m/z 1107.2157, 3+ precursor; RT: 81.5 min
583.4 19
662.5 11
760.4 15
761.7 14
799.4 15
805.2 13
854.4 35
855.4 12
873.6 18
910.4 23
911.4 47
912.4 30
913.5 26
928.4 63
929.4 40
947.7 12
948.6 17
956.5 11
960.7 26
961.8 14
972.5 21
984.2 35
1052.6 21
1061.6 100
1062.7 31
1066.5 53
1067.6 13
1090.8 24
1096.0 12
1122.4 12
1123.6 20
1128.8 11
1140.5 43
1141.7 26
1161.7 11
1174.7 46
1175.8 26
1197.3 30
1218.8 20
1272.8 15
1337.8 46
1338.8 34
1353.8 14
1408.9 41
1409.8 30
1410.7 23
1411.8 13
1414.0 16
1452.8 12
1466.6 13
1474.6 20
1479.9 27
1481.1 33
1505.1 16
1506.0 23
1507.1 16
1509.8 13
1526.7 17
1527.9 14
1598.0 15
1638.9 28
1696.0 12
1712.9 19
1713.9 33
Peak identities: 760.4 y7, 873.6 y8 +L, 960.7 y9 +S, 1061.6 y10 +T, 1174.7 y11 +L, 1337.8 y12 +Y, 1408.9 y13 +A, 1479.9 y14 +A, 1090.8 y21²⁺, 799.4 b6, 928.4 b7 +E, 1140.5 b9 +PD, 1526.7 b13, 1712.9 b15 +AD, 956.5 b17²⁺ +KA, 854.4 b23³⁺, 1474.6 b27²⁺, 910.4 b7-H2O, 911.4 b7-NH3, 1123.6 b9-NH3, 912.4 b7-NH3 isotope, 929.4 b7 isotope, 961.8 y9 isotope, 1062.7 y10 isotope, 1141.7 b9 isotope, 1175.8 y11 isotope, 1338.8 y12 isotope, 1409.8 y13 isotope
Proposed sequence: [Carbamidomethyl]-QREEQAEPDGTEVADKAAYLTSLNSADLLK
ID confidence: tentative
Competing matches: QRE[Carbamidomethyl]EQAEPDGTEVADKAAYLTSLNSADLLK (speculative); QREE[Carbamidomethyl]QAEPDGTEVADKAAYLTSLNSADLLK (speculative); QREEQAE[Carbamidomethyl]PDGTEVADKAAYLTSLNSADLLK (speculative)
Too few site-determining ions to place the modification firmly.
Neutral mass: 3318.625 Da

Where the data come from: Organism(s): Mus musculus. Protease used: trypsin. Instrument: LTQ Orbitrap Elite (fragmentation by CID). Fragments were measured at unit resolution, so match them within 0.5 m/z.